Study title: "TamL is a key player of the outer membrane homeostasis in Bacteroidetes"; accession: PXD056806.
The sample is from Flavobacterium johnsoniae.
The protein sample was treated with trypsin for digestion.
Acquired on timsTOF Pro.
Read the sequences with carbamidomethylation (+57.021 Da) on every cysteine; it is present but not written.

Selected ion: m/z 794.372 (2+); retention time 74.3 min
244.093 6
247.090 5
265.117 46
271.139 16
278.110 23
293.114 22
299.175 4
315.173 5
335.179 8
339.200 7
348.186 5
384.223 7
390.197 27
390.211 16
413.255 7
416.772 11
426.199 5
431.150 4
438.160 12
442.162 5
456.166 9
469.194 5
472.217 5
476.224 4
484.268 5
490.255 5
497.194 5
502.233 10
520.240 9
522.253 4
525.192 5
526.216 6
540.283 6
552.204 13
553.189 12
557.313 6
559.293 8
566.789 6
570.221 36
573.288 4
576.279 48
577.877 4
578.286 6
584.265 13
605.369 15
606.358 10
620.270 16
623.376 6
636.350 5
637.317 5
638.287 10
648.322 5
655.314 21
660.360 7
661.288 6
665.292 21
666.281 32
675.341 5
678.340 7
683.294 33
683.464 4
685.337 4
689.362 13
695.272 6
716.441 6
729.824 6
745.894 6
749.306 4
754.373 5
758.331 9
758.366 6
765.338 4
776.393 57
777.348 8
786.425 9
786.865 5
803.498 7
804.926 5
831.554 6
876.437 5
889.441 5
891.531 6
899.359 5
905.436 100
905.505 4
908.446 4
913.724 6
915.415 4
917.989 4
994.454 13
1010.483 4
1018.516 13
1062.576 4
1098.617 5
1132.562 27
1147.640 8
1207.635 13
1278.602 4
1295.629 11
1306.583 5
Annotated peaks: 390.20 = y4, 576.28 = y5, 689.36 = y6, 776.39 = y7, 905.44 = y8, 1018.52 = y9, 1132.56 = y10, 566.79 = y10^2, 1295.63 = y11, 648.32 = y11^2, 293.11 = b2, 570.22 = b4, 1278.60 = y11-NH3, 552.20 = b4-H2O, 553.19 = b4-NH3, 665.29 = b5-H2O, 666.28 = b5-NH3, 994.45 = b8-H2O, 265.12 = a2, 244.09 = GDA internal, 472.22 = LWGD internal, 520.24 = YNIE internal
Best hit: EYYNIESLWGDAK
Certainty: very high, 99%
Modified residues: none | Formula: C73H102N16O24 | Explained intensity: 48% | Bonds covered: 8 of 12 | Precursor neutral mass: 1586.729 Da